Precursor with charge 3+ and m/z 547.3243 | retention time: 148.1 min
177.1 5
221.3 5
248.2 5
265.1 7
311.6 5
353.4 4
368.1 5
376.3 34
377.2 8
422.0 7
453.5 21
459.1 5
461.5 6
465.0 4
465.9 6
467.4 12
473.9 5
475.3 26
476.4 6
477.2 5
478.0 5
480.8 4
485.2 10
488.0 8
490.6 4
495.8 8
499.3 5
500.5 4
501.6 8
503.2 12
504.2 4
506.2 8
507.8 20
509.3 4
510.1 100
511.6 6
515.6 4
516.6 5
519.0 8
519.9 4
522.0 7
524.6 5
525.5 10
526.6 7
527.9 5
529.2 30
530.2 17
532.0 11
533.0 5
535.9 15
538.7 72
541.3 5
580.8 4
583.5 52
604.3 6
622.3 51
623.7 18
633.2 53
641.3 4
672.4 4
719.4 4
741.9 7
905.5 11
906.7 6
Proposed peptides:
1. [+229.1629]-FDVQWIFVK[+229.1629], 99%
Precursor error: -1.8 ppm
Protein's organism: Homo sapiens
Measured neutral mass: 1638.951 Da
Order not shown by the fragments: F1-V3
Ion assignments:
510.1	b6++
633.2	b8++
583.5	b7++
622.3	y3+
376.3	y1+
475.3	y2+
453.5	b5++
905.5	b5+
525.5	y6++
906.7	b5+ M+1
476.4	y2+ M+1
719.4	b4+

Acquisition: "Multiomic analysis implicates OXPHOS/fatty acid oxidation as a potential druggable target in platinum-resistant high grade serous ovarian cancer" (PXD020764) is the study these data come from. Species of origin: Homo sapiens. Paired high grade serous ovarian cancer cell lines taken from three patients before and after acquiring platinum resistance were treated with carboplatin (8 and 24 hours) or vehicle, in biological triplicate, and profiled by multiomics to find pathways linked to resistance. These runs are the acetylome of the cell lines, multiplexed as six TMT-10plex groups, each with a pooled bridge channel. Digest: trypsin. Instrument: Orbitrap Fusion; fragmentation: CID. MS2 resolution: low (0.5 m/z tolerance).